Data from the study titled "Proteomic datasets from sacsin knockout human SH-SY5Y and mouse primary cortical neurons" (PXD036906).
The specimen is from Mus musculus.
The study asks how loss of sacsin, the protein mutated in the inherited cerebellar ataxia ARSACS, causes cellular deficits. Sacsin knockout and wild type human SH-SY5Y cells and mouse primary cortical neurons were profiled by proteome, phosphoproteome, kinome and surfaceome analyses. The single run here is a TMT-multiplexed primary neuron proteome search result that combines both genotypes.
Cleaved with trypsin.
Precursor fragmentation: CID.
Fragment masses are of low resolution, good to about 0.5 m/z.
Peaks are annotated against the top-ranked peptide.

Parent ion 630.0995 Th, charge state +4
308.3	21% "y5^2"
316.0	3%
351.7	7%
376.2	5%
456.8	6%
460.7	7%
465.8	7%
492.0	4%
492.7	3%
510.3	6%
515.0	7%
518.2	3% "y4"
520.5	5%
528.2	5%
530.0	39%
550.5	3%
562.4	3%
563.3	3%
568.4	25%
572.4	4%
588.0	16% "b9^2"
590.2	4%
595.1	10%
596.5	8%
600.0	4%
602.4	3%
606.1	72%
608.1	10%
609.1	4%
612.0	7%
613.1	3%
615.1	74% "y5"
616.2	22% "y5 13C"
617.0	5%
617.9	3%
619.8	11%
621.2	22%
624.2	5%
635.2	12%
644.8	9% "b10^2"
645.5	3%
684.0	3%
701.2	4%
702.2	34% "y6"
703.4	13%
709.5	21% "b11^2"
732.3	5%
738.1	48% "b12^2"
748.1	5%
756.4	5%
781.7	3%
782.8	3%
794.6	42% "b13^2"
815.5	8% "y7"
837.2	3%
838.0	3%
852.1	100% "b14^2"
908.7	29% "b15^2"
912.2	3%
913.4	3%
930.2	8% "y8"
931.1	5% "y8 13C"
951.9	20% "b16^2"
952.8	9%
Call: [+229.1629]-EVLPDHVGVLEGIDLSPEITR [confident, 99%]
Monoisotopic mass: 2516.3689 Da | Error: -0.0 ppm | Matched intensity: 54% | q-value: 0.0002